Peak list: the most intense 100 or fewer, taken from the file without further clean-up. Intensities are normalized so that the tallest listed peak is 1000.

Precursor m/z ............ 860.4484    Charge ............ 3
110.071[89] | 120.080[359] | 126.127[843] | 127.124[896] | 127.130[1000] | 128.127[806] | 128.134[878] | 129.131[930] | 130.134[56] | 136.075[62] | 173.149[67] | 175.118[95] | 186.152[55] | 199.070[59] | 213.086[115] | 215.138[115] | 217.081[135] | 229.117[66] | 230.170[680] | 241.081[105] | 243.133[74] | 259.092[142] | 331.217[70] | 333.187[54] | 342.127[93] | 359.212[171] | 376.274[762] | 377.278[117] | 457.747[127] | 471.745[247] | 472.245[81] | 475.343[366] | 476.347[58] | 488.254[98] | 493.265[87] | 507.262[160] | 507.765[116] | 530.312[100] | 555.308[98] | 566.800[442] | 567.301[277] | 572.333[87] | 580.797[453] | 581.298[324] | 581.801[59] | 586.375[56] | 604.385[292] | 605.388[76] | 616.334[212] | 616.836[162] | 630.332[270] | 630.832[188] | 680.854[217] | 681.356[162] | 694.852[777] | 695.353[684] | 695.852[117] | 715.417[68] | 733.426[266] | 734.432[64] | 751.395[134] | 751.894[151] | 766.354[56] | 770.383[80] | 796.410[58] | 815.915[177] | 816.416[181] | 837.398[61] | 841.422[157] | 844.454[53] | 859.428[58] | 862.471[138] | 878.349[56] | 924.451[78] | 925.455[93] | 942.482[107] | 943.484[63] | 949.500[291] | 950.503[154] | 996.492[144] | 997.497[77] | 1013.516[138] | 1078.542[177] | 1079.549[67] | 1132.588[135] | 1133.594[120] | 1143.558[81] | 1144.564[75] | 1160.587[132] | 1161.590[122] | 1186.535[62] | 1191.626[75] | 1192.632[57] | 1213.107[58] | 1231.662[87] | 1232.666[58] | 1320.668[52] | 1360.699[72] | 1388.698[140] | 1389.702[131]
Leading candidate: [TMT6plex]-EGRPSGEAFVELESEEEVK[TMT6plex]
Match confidence: very strong
PTMs: a TMT 6/10/11-plex tag on the N-terminus and a TMT 6/10/11-plex tag on K19
Bond coverage: 14 of 18
From protein: Heterogeneous nuclear ribonucleoprotein H2 (HNRNPH2, P55795)
Residues: 50-68
Order not fixed by the main ion series: G2-R3, P4-E7
Annotated peaks:
m/z 127.130: tag reporter
m/z 129.131: tag reporter
m/z 127.124: tag reporter
m/z 128.134: tag reporter
m/z 126.127: tag reporter
m/z 128.127: tag reporter
m/z 694.852: b11²⁺
m/z 376.274: y1
m/z 695.353: b11²⁺ isotope
m/z 230.170: tag ion
m/z 580.797: b9²⁺
m/z 475.343: y2
m/z 120.080: Imm-F
m/z 581.298: b9²⁺ isotope
m/z 604.385: y3
m/z 949.500: y6
m/z 630.332: b10²⁺
m/z 733.426: y4
m/z 471.745: b7²⁺
m/z 630.832: b10²⁺ isotope
m/z 816.416: b13²⁺ isotope
m/z 1078.542: y7
m/z 815.915: b13²⁺
m/z 359.212: b1
m/z 507.262: b8²⁺
m/z 950.503: y6 isotope
m/z 751.894: b12²⁺ isotope
m/z 996.492: b8-NH3
m/z 259.092: int(EE)
m/z 1388.698: b11
m/z 862.471: y5
m/z 1013.516: b8
m/z 1132.588: a9
m/z 217.081: int(ES)
m/z 751.395: b12²⁺
m/z 1160.587: b9
m/z 1389.702: b11 isotope
m/z 1161.590: b9 isotope
m/z 1133.594: a9 isotope
m/z 377.278: y1 isotope
m/z 695.852: b11²⁺ 2nd isotope
m/z 507.765: b8²⁺ isotope
m/z 215.138: int(EL-CO)
m/z 942.482: b7
m/z 241.081: int(EE-H2O)
m/z 555.308: b3-NH3
m/z 925.455: b7-NH3
m/z 572.333: b3
m/z 472.245: b7²⁺ isotope
m/z 1143.558: b9-NH3
m/z 997.497: b8-NH3 isotope
m/z 605.388: y3 isotope
m/z 1191.626: y8
m/z 1144.564: b9-NH3 isotope
m/z 243.133: int(EL)
m/z 1360.699: a11
m/z 331.217: a1
m/z 715.417: y4-H2O
m/z 1079.549: y7 isotope
m/z 229.117: int(VE)
m/z 734.432: y4 isotope
m/z 943.484: b7 isotope
m/z 581.801: b9²⁺ 2nd isotope
m/z 199.070: int(ES-H2O)
m/z 796.410: b6-NH3
m/z 476.347: y2 isotope
m/z 1192.632: y8 isotope
m/z 130.134: tag reporter
m/z 586.375: y3-H2O
m/z 844.454: y5-H2O
m/z 1320.668: y9

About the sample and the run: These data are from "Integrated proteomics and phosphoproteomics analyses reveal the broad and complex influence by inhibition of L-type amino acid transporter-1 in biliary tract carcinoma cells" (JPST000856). In terms of species, the sample is from Homo sapiens. Experimental condition: strain: HuCCT1; material: biliary tract cancer cells; extract: whole proteome. Peptides were generated by digestion with trypsin. Spectrometer: Q Exactive.